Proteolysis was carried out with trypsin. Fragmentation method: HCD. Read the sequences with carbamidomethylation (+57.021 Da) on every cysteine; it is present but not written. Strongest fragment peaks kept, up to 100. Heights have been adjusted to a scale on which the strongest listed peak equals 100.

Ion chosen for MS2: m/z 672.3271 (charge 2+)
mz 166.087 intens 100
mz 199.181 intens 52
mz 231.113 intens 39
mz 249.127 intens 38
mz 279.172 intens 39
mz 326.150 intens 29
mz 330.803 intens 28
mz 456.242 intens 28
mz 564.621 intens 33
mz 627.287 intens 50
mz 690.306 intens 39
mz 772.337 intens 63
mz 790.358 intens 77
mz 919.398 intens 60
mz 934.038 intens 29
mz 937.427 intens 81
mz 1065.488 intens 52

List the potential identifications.
EFVNHYFQLF
Certainty: secure, 99%

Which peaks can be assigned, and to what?
y1 at 166.09, a2 at 249.13, y2 at 279.17, b5 at 627.29, b6-H2O at 772.34, b6 at 790.36, b7 at 937.43, b8 at 1065.49